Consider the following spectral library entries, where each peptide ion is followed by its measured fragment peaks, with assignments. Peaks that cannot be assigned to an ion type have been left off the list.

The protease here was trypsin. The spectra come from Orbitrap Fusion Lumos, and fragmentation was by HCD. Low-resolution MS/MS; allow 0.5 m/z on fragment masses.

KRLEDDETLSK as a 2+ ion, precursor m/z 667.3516
    658.7; 100 prec-H2O²⁺
    234.1; 64 y2
    1100.7; 51 b9
    757.4; 42 b6
    987.6; 35 b8
    642.4; 34 b5
    494.3; 32 b8²⁺
    886.5; 30 b7
    1101.6; 30 b9 isotope
    969.5; 27 b8-H2O
    1187.6; 26 b10
    970.5; 19 b8-H2O isotope
    448.3; 18 y4
    347.2; 17 y3
    603.5; 17 y10²⁺
    577.4; 16 y5
    1205.7; 16 y10
    1169.6; 15 b10-H2O
    692.4; 14 y6
    551.0; 12 b9²⁺
    1049.6; 12 y9
    594.5; 12 b10²⁺ or y10-H2O²⁺
    758.3; 11 b6 isotope
    887.4; 11 b7 isotope
Est. probability: 0.99

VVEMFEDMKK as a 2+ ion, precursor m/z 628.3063
    1057.5; 100 y8
    1058.6; 59 y8 isotope
    928.4; 52 y7
    171.1; 50 a2
    520.3; 37 y8-H2O²⁺
    199.1; 26 b2
    797.4; 21 y6
    521.3; 19 y4
    929.4; 15 y7 isotope
    619.6; 14 prec-H2O²⁺
    389.2; 12 y3-NH3
    650.4; 11 y5
    606.2; 10 b5
    1156.6; 9 y9
    963.4; 9 b8-H2O
    504.3; 9 y4-NH3
    522.3; 8 y4 isotope
Est. probability: 0.99

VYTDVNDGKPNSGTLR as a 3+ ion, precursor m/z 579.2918
    744.5; 100 y7
    737.6; 80 y14²⁺
    745.4; 39 y7 isotope
    687.2; 38 y13²⁺
    235.2; 36 a2
    929.6; 20 y9
    629.4; 19 y12²⁺ or y6-H2O
    819.1; 18 y15²⁺
    263.2; 13 b2
    571.0; 13 y11-H2O²⁺
    810.1; 13 y15-H2O²⁺
    1158.6; 12 y11
    465.4; 11 y9²⁺
    1044.6; 9 y10
    930.6; 9 y9 isotope
    728.6; 8 y14-H2O²⁺
    533.3; 8 y5
    446.3; 7 y4
    727.4; 6 y7-NH3
    1045.6; 6 y10 isotope
    647.4; 6 y6
Est. probability: 0.99

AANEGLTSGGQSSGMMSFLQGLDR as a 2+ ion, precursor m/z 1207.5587
    1670.8; 100 y16
    1859.0; 99 y18
    1757.9; 95 y17
    1758.9; 90 y17 isotope
    1860.0; 84 y18 isotope
    1671.8; 75 y16 isotope
    1428.8; 75 y13
    460.3; 70 y4
    1429.7; 57 y13 isotope
    935.6; 55 y8
    1341.7; 51 y12
    1254.6; 49 y11
    588.4; 48 y5
    1066.6; 43 y9
    1613.8; 42 y15
    701.5; 42 y6
    1614.7; 37 y15 isotope
    1342.7; 34 y12 isotope
    1255.7; 33 y11 isotope
    539.3; 29 b6-NH3
    848.5; 26 y7
    936.5; 22 y8 isotope
    175.1; 22 y1
    1067.6; 20 y9 isotope
    1556.8; 20 y14
    1197.7; 19 y10
    443.2; 17 b5
    1557.8; 16 y14 isotope
    556.3; 16 b6
    657.4; 16 b7
    426.3; 15 b5-NH3
    290.2; 15 y2
    640.4; 15 b7-NH3
    702.5; 14 y6 isotope
    639.4; 14 b7-H2O
    461.3; 14 y4 isotope
    528.3; 13 a6
    1841.9; 13 y18-NH3
    386.2; 12 b4
    849.5; 11 y7 isotope
    1653.8; 11 y16-NH3
    257.1; 10 b3
    571.3; 10 y5-NH3
    1740.8; 10 y17-NH3
    1539.7; 9 y14-NH3
Est. probability: 0.99

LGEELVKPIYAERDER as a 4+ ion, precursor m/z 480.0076
    602.4; 100 y15³⁺
    639.1; 32 y10²⁺
    688.7; 30 y11²⁺
    575.5; 28 y4
    574.8; 26 y9²⁺
    304.2; 21 y2
    745.2; 16 y12²⁺
    540.2; 14 y13³⁺
    809.7; 14 y13²⁺
    429.3; 5 b4
    470.0; 4 y7²⁺
    175.2; 3 y1
    526.5; 3 y8²⁺
    171.2; 2 b2
    430.4; 1 b4 isotope
Est. probability: 0.99

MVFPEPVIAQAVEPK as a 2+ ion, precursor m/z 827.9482
    1051.7; 100 y10
    1277.7; 64 y12
    1052.7; 59 y10 isotope
    231.1; 59 b2
    526.5; 56 y10²⁺
    1278.8; 53 y12 isotope
    203.1; 51 a2
    855.5; 48 y8
    227.1; 39 y2-NH3
    713.2; 31 y13²⁺
    244.2; 29 y2
    742.5; 28 y7
    856.4; 23 y8 isotope
    1034.6; 20 y10-NH3
    671.4; 16 y6
    639.6; 15 y12²⁺
    543.3; 15 y5
    355.2; 13 y3-H2O
    1180.7; 13 y11
    378.2; 13 b3
    1035.5; 12 y10-NH3 isotope
    743.5; 11 y7 isotope
    954.6; 11 y9
    1424.8; 9 y13
    373.3; 8 y3
    630.5; 7 y12-H2O²⁺
    1425.9; 7 y13 isotope
    428.3; 7 y8²⁺
    672.4; 6 y6 isotope
    472.3; 6 y4
Est. probability: 0.99